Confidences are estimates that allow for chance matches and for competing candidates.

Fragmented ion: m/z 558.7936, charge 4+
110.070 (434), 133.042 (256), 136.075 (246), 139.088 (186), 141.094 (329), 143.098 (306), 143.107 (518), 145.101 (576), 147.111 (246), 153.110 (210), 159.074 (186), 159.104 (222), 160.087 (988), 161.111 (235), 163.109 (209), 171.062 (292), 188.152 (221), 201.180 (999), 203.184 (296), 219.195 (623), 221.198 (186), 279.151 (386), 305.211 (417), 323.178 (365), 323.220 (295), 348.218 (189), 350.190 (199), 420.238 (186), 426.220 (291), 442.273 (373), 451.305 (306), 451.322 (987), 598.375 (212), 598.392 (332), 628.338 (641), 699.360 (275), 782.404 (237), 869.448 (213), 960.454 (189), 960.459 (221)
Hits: {"(+304.21)-HDAATC(+57.02)FVDAGNAFK(+304.21)": "fairly high"}
Elemental formula: C84[13C]14H150N26[15N]2O29S
Calculated monoisotopic mass: 2231.1255 Da
Error: +8.9 ppm
Explained intensity: 34%
Bond coverage: 7 of 14
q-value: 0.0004
Source protein: Alpha-soluble NSF attachment protein (Napa, Q9DB05)
Neutral mass: 2231.145 Da
What each peak is: 451.322 y1 | 628.338 b3 | 110.070 imm(H) | 305.211 cleaved tag | 279.151 b2²⁺ | 442.273 b1 | 598.392 y2 | 699.360 b4 | 133.042 imm(C(cam)) | 782.404 b5-H2O | 350.190 b4²⁺ | 960.454 b6

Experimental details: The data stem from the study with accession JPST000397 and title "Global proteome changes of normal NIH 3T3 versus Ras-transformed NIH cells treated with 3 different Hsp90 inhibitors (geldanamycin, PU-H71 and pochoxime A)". Taxonomy: Mus musculus. Sample details: material: cultured fibroblast cells; time: 24 h treatment; medium: DMEM with 10% fetal bovine serum; mixed in run: normal NIH-3T3 and Ras-transformed NIH-3T3 cells treated with vehicle (DMSO), geldanamycin, PU-H71 or pochoxime A. The protease used was trypsin. For these measurements the instrument was TripleTOF 5600.